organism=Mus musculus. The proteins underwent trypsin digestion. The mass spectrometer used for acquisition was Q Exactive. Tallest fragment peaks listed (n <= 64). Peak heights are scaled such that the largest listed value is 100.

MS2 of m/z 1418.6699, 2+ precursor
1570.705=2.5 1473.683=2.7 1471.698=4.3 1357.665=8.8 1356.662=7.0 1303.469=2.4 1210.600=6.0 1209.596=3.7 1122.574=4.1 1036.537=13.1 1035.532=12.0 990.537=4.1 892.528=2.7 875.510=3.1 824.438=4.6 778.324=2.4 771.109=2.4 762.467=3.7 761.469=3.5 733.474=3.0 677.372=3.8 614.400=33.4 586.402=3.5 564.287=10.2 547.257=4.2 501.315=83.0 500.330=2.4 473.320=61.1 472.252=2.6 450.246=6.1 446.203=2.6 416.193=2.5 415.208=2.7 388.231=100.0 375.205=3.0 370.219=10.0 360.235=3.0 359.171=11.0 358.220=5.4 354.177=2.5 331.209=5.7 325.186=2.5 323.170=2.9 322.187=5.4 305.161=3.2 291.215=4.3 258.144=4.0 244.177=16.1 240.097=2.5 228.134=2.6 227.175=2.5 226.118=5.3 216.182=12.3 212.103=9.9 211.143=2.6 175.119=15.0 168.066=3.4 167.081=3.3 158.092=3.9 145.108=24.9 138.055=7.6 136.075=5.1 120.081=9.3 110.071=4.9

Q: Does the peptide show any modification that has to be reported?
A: Yes. Modification(s): an iTRAQ 4-plex tag on the N-terminus.

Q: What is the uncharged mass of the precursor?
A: 2835.325 Da = 2 × (m/z − 1.00728).

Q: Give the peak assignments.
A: 175.119 (y1), 322.187 (y2), 450.246 (y3), 564.287 (y4), 677.372 (y5), 824.438 (y6), 1035.532 (y8), 1122.574 (y9), 1209.596 (y10), 1356.662 (y11), 1471.698 (y12), 244.177 (b1), 331.209 (b2), 388.231 (b3), 501.315 (b4), 614.400 (b5), 761.469 (b6), 875.510 (b7), 990.537 (b8), 158.092 (y1-NH3), 305.161 (y2-NH3), 547.257 (y4-NH3), 370.219 (b3-H2O), 216.182 (a1), 360.235 (a3), 473.320 (a4), 586.402 (a5), 733.474 (a6), 212.103 (int. PN), 227.175 (int. IL), 228.134 (int. IN), 258.144 (int. SGI), 359.171 (int. PNF), 375.205 (int. LFN), 446.203 (int. SPNF), 472.252 (int. PNFI), 120.081 (Imm-F), 145.108 (tag ion), 1036.537 (y8 isotope), 1357.665 (y11 isotope)

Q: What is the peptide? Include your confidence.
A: (+144.10)-VSGILFNDEMDDFSSPNFINQFR (prob. 99%)

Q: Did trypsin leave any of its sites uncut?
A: No.